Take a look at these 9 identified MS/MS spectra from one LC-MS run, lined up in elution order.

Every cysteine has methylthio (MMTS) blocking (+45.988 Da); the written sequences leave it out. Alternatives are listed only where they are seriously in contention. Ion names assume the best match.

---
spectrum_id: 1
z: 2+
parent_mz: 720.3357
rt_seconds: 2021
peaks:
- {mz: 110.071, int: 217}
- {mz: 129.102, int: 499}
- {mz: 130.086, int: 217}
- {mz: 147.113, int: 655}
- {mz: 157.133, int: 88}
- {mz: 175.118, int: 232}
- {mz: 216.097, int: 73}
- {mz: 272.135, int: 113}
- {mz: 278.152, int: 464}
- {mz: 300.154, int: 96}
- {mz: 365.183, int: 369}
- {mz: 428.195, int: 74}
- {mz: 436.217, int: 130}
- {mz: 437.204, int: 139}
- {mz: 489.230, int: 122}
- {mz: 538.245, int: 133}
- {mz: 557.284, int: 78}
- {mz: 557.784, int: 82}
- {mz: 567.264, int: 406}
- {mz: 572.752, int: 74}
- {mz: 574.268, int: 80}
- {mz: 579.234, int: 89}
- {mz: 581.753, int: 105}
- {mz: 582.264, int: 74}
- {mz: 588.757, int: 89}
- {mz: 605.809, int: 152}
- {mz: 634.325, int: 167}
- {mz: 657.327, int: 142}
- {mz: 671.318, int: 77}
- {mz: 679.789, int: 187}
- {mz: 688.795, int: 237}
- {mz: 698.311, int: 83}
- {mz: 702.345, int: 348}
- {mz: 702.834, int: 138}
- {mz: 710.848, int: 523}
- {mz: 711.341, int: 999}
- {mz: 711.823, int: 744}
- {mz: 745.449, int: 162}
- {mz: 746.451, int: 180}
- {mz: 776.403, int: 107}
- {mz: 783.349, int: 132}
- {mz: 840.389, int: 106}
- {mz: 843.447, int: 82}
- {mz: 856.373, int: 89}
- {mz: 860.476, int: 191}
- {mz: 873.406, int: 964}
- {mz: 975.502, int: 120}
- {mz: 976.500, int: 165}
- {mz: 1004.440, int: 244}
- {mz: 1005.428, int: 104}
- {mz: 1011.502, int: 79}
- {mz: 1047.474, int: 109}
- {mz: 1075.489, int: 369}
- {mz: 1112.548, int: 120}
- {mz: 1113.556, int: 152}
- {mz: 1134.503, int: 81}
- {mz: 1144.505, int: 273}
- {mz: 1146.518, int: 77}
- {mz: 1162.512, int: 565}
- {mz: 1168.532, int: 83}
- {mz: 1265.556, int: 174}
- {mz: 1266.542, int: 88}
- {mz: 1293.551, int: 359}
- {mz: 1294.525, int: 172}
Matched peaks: b8 873.406, prec-NH3++ 711.823, y1 147.113, b11 1162.512, y1-H2O 129.102, y2 278.152, y5 567.264, b10 1075.489, y3 365.183, b12 1293.551, b11-H2O 1144.505, b9 1004.440, y1-NH3 130.086, y12-H2O 1265.556, b6 657.327, b8++ 437.204, b10++ 538.245, y7 783.349, y4 436.217, b2 272.135, b11++ 581.753, b8-NH3 856.373, y12-NH3 1266.542, y11 1168.532, b11-H2O++ 572.752, b8-H2O++ 428.195
Ranking: {"RDQGTVTDMASMK": 0.99}
Precursor mass error: +1.7 ppm; Intensity explained: 55%; Backbone bonds with an ion: 7 of 12; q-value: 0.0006

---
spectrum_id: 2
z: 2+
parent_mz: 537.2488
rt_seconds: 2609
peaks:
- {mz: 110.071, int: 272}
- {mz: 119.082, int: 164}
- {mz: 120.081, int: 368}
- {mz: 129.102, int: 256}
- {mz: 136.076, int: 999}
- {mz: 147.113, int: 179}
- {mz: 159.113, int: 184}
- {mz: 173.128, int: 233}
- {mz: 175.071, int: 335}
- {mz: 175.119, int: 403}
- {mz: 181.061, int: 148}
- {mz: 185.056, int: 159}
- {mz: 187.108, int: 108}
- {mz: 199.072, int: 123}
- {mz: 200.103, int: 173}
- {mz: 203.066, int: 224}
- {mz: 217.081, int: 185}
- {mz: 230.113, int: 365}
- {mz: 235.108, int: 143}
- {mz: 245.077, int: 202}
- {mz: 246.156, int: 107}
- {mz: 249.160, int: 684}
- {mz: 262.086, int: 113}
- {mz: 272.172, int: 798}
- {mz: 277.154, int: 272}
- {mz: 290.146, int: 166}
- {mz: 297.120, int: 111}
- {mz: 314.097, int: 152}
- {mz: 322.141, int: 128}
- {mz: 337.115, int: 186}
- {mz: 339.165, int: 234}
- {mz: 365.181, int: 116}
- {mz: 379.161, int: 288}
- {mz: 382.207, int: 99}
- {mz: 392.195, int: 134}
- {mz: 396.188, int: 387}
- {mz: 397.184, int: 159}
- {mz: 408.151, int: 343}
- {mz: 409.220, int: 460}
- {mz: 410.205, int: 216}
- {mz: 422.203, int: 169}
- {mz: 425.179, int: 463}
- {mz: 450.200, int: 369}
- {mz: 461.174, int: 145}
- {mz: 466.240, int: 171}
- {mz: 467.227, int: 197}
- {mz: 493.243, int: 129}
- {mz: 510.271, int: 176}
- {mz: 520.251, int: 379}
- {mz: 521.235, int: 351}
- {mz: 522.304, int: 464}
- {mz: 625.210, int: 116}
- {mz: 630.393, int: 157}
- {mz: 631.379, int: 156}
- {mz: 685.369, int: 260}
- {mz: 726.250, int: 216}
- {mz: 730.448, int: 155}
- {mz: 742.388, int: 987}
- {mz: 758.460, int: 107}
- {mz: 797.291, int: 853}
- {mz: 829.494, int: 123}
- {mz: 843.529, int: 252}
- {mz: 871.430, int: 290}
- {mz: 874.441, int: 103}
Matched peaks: imm Y 136.076, y6 742.388, y4 522.304, y3 409.220, y1 175.119, a2 175.071, y7 871.430, y5 685.369, b2 203.066, b2-H2O 185.056, b3-H2O 314.097, y3-NH3 392.195, y2 246.156
Ranking: {"DSEGYIYAR": 0.99}
Precursor mass error: +0.5 ppm; Intensity explained: 29%; Backbone bonds with an ion: 7 of 8; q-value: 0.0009

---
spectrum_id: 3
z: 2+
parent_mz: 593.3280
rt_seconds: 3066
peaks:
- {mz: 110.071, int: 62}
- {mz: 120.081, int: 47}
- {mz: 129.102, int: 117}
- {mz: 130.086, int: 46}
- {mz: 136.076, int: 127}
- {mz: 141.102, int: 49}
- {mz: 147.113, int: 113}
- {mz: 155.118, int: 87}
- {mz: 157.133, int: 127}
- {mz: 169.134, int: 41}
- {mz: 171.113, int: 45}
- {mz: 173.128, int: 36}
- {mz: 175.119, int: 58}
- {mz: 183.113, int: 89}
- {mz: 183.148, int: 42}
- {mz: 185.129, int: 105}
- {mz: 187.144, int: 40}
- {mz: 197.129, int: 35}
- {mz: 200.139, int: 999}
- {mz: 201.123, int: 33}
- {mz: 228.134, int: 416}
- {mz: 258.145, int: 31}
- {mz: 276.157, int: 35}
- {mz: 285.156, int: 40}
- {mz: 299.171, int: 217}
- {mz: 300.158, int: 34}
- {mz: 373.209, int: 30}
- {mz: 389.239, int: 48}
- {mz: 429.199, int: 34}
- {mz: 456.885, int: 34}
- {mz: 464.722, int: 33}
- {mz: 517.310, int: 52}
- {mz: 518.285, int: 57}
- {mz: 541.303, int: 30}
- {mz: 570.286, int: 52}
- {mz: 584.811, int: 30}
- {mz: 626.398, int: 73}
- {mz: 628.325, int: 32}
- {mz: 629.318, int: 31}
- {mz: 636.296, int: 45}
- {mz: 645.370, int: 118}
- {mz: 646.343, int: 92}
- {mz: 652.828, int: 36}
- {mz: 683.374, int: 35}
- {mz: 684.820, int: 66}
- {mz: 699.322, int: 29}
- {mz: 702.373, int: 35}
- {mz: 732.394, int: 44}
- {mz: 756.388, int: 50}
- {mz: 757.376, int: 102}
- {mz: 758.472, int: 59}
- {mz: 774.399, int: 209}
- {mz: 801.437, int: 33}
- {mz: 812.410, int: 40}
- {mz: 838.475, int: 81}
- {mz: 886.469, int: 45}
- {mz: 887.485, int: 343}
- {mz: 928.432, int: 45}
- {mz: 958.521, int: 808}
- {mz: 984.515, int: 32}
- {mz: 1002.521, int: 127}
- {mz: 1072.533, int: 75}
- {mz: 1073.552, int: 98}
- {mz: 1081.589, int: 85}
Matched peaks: a2 200.139, y8 958.521, b2 228.134, y7 887.485, b3 299.171, y6 774.399, internal-IA-CO 157.133, y1-H2O 129.102, y1 147.113, internal-IA 185.129, y6-NH3 757.376, y5 646.343, y4 518.285, y6-H2O 756.388, y3 389.239, y1-NH3 130.086, y2 276.157, y5-H2O 628.325, y5-NH3 629.318, y2-H2O 258.145, prec-NH3++ 584.811
Ranking: {"NIAIQQELEK": 0.99}
Precursor mass error: +1.1 ppm; Intensity explained: 63%; Backbone bonds with an ion: 8 of 9; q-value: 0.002; Source protein: STAM-binding protein (Stambp, Q8R424); Protein positions: 135-144

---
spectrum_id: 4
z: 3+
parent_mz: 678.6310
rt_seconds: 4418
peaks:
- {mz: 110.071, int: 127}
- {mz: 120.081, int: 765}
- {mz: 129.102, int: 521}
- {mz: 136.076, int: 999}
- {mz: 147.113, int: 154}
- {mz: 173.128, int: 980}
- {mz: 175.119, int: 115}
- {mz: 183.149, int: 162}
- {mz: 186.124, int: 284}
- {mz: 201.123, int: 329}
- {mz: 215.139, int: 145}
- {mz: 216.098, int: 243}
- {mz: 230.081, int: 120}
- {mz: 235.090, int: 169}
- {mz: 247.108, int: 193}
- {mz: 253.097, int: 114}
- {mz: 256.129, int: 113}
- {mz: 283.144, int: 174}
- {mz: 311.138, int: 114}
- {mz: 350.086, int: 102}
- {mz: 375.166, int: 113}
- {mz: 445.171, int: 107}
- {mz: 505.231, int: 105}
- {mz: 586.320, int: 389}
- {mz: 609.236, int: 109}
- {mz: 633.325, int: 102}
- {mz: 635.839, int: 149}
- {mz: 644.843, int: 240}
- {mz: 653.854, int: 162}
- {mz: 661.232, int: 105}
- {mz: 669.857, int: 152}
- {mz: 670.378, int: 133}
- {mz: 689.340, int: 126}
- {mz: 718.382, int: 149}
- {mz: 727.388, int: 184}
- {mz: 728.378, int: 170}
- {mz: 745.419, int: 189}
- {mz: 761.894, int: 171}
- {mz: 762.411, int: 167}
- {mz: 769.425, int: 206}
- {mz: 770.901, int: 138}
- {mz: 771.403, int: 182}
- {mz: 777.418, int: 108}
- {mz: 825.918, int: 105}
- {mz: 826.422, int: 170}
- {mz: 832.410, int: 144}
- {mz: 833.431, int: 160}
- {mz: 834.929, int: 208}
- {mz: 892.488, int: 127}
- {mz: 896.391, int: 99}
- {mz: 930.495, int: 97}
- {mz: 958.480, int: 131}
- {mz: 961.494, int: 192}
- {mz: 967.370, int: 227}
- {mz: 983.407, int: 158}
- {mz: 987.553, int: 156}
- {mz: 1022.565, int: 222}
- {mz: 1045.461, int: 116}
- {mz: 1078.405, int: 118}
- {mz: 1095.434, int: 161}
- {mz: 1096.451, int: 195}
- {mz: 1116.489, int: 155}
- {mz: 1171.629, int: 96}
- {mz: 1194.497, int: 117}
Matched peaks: imm Y 136.076, a2 173.128, imm F 120.081, y1-H2O 129.102, b2 201.123, y8 967.370, y9 1095.434, y1 147.113, imm H 110.071, y6 689.340, y9-NH3 1078.405, y10 1194.497
Ranking: {"TVYFAEEVQCEGNSFHK": 0.90}
Precursor mass error: +2.6 ppm; Intensity explained: 36%; Backbone bonds with an ion: 6 of 16; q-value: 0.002; Source protein: Cysteine and glycine-rich protein 1 (Csrp1, P47875); Protein positions: 16-32

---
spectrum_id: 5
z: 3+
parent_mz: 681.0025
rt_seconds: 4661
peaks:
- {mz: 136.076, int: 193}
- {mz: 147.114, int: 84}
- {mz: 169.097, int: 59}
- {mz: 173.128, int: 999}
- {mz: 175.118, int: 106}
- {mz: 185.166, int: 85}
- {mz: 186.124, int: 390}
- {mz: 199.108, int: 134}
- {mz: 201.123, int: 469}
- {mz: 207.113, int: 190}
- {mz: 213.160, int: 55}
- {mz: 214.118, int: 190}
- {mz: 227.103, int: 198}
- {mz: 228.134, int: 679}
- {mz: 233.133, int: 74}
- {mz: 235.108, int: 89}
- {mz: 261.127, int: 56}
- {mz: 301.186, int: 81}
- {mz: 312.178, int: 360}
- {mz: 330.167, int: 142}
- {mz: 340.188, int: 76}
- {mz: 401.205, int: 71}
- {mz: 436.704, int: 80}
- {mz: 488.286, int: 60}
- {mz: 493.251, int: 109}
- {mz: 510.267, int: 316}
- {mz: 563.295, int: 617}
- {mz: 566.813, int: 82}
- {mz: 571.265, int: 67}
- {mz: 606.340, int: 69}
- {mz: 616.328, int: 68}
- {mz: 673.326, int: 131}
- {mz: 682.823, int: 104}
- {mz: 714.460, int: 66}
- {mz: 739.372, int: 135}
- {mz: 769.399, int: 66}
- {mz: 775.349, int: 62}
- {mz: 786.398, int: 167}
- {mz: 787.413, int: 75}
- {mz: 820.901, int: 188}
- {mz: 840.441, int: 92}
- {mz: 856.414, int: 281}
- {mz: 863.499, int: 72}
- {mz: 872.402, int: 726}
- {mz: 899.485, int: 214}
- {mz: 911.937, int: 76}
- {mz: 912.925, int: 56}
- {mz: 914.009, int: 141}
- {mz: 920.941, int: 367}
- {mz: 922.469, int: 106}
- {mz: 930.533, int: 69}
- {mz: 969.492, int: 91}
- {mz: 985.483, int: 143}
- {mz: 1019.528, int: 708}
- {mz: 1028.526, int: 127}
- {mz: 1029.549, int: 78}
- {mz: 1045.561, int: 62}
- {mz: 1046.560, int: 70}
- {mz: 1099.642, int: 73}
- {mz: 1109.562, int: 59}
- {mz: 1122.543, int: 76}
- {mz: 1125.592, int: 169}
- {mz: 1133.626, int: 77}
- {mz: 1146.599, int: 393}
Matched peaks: a2 173.128, y8 872.402, internal-LN 228.134, b2 201.123, y16++ 920.941, y2 312.178, y15++ 856.414, imm Y 136.076, internal-AY-CO 207.113, y14++ 820.901, y9 985.483, b3 330.167, y13++ 739.372, y9++ 493.251, y1 175.118, y12++ 682.823, internal-AY 235.108, y8++ 436.704, y16-H2O++ 911.937, y10 1122.543, b4 401.205, y5 571.265, y7 775.349
Ranking: {"SLEAYLNQHLPGFGSDHR": 0.99}
Precursor mass error: +2.1 ppm; Intensity explained: 49%; Backbone bonds with an ion: 12 of 17; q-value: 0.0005; Source protein: Acyl-CoA dehydrogenase family member 11 (Acad11, B3DMA2); Protein positions: 22-39

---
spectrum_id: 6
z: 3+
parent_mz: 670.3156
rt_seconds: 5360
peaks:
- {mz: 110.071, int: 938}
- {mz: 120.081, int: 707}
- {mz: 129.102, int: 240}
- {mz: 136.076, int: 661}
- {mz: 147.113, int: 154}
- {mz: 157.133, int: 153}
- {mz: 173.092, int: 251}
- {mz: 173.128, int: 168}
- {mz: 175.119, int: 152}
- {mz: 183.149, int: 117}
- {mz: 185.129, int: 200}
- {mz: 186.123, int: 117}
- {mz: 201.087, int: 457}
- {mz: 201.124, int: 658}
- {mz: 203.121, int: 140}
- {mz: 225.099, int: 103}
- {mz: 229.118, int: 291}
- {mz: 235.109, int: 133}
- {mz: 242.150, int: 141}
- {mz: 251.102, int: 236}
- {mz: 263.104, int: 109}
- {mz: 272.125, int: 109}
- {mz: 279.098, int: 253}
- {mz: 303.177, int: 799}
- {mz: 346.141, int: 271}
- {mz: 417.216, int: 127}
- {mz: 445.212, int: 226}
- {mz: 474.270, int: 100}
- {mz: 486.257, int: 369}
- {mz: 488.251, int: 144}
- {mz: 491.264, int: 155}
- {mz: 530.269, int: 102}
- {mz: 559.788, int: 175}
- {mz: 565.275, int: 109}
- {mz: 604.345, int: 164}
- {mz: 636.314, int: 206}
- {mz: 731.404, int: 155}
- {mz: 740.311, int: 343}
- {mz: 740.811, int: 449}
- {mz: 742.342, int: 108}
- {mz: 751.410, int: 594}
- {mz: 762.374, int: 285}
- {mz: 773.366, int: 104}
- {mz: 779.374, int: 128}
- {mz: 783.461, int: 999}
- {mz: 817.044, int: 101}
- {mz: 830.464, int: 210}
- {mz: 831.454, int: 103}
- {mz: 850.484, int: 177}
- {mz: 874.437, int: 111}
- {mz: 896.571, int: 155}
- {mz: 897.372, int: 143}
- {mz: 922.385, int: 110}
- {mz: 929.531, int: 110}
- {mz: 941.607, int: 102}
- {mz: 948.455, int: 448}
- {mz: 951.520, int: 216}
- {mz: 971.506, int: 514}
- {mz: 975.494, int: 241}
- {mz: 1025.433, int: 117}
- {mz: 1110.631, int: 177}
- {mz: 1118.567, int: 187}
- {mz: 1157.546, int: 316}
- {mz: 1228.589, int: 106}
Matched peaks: imm H 110.071, y2 303.177, imm F 120.081, imm Y 136.076, y8 971.506, b2 201.087, y8++ 486.257, a2 173.092, y9 1118.567, y9++ 559.788, y1 175.119, b3 272.125
Ranking: {"AEAECEVLFPGYTHLQR": 0.90}
Precursor mass error: +3.3 ppm; Intensity explained: 33%; Backbone bonds with an ion: 6 of 16; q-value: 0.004; Source protein: Argininosuccinate lyase (Asl, P20673); Protein positions: 147-163

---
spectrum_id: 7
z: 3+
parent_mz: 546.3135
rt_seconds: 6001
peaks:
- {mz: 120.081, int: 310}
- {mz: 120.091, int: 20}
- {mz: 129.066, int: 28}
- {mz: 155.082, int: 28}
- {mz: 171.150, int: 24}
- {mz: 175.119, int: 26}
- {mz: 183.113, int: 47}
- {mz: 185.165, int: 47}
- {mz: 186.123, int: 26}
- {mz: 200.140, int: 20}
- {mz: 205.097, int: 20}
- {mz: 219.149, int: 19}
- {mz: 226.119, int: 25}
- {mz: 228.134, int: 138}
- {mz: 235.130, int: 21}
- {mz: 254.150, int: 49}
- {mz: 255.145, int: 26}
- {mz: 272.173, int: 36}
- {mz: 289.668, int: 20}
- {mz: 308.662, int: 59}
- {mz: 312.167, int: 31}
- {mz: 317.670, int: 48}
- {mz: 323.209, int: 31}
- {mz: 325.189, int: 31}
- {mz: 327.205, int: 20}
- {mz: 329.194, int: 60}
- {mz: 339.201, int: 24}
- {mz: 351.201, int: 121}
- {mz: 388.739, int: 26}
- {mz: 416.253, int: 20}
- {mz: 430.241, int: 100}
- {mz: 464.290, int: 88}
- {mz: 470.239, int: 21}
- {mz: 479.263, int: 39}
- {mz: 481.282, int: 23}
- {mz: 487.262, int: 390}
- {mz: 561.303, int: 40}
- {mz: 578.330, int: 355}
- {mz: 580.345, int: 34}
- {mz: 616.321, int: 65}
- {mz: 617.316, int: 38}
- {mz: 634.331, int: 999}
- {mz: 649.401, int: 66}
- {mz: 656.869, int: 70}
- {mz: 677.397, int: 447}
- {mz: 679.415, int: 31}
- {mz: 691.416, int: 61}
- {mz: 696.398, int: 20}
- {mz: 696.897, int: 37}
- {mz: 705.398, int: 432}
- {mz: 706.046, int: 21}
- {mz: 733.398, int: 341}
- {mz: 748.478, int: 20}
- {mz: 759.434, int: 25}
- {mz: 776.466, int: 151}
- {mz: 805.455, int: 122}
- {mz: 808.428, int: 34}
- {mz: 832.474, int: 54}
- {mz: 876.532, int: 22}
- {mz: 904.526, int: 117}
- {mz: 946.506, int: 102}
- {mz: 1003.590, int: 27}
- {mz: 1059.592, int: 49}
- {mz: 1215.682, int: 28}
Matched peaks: y6 634.331, y14++ 705.398, y5 487.262, b7 578.330, y7 733.398, imm F 120.081, b3 228.134, b9 805.455, internal-GVPP 351.201, b10 904.526, y9 946.506, y4 430.241, internal-PPGVI 464.290, y13++ 656.869, y6-H2O 616.321, b8 691.416, y3 329.194, y6-H2O++ 308.662, y8 832.474, y10 1059.592, internal-GVP 254.150, y6++ 317.670, b6 479.263, y14-NH3++ 696.897, y2 272.173, internal-PGVINV 580.345, b4 325.189, y3-NH3 312.167, b2 129.066, internal-PG 155.082, y12 1215.682, b11 1003.590, y2-NH3 255.145, y1 175.119, a10 876.532, y5-H2O++ 235.130, y5-NH3 470.239, internal-FG 205.097, y14-H2O++ 696.398, a3 200.140, internal-VIN 327.205
Ranking: {"AGVPPGVINVVFGTGPR": 0.99}
Precursor mass error: +5.5 ppm; Intensity explained: 79%; Backbone bonds with an ion: 15 of 16; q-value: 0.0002

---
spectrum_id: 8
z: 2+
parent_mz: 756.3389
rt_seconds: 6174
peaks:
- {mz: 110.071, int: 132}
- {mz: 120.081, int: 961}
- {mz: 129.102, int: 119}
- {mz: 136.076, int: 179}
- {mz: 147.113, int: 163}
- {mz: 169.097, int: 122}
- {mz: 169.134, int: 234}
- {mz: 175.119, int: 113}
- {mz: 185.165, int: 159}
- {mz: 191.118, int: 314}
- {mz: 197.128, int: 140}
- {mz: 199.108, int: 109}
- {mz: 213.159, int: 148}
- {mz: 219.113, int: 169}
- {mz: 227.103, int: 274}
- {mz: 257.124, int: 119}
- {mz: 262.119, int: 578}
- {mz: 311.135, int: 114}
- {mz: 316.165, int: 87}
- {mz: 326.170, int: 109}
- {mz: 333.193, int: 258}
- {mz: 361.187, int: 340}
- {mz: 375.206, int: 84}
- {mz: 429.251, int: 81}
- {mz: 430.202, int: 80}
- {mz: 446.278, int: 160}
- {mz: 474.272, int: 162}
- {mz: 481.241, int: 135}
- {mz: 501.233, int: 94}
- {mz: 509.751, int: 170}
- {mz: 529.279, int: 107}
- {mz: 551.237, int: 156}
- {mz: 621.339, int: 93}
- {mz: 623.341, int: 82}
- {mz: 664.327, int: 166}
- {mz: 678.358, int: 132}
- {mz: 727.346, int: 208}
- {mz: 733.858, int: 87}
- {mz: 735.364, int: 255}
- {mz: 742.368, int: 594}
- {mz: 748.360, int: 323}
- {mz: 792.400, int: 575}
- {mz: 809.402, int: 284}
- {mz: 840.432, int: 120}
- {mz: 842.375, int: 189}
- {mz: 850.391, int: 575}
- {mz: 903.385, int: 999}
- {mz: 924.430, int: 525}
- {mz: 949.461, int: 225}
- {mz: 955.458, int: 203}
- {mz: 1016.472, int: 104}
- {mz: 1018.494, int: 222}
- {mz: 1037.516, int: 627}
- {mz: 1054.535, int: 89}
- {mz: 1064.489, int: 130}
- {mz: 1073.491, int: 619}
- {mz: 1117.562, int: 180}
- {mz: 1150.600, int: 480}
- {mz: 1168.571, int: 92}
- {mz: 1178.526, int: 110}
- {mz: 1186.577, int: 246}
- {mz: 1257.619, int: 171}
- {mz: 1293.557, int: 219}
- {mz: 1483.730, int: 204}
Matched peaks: imm F 120.081, y7 850.391, a2 191.118, y6 735.364, y8 949.461, y11 1293.557, b2 219.113, y5 664.327, y4 551.237, y9 1064.489, y1 175.119, y10 1178.526
Ranking: {"AFDNDVDALCNLR": 0.99}
Precursor mass error: +5.8 ppm; Intensity explained: 22%; Backbone bonds with an ion: 9 of 12; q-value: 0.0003; Source protein: Propionyl-CoA carboxylase beta chain, mitochondrial (Pccb, P07633); Protein positions: 262-274

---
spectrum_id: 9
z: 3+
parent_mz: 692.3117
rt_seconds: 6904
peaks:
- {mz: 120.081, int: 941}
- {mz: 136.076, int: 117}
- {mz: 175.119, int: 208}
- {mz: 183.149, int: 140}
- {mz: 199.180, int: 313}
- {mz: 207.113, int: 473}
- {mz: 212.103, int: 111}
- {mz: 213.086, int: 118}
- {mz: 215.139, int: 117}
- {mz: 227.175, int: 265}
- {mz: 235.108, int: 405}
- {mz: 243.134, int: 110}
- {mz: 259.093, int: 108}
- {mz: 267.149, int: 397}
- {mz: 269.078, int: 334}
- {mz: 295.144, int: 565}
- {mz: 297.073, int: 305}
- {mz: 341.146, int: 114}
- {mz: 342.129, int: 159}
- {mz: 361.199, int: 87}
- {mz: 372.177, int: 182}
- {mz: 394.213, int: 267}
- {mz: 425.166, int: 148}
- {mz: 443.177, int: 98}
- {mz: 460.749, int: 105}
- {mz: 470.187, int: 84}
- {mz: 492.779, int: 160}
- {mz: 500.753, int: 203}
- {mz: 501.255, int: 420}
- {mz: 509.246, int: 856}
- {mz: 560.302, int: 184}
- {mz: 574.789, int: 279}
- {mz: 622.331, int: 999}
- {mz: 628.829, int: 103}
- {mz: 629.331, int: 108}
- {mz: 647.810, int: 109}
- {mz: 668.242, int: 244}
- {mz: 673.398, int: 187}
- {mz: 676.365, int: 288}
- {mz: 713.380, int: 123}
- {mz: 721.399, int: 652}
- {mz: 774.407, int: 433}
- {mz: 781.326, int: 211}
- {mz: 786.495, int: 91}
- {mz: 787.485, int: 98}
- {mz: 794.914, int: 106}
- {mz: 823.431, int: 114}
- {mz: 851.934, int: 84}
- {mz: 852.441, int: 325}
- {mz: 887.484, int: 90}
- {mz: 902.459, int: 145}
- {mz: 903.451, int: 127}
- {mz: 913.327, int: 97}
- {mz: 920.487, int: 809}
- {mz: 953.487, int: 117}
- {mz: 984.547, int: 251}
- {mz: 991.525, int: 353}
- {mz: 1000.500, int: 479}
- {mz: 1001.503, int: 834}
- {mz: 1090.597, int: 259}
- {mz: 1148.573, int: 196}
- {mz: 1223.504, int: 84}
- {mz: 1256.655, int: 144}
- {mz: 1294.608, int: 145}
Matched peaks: y5 622.331, imm F 120.081, y4 509.246, y6 721.399, a2 269.078, y7 852.441, b2 297.073, b5 668.242, b6 781.326, y1 175.119, internal-IEE 372.177, internal-PDE 342.129, y11 1294.608, imm Y 136.076, y8 953.487, y11++ 647.810, internal-PDET 443.177, y6++ 361.199, b10 1223.504
Ranking: {"CFIEEIPDETMVIGNYR": 0.99}
Precursor mass error: -3.7 ppm; Intensity explained: 37%; Backbone bonds with an ion: 9 of 16; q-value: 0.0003

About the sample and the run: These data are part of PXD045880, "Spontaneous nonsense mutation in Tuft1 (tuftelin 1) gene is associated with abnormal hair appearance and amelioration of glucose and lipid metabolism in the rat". The sample material stems from Rattus norvegicus. Recorded for this sample: strain: BXH6 recombinant inbred; material: liver; genotype: wild type. The proteins underwent trypsin digestion. Instrument = Orbitrap Exploris 480; fragmentation = HCD.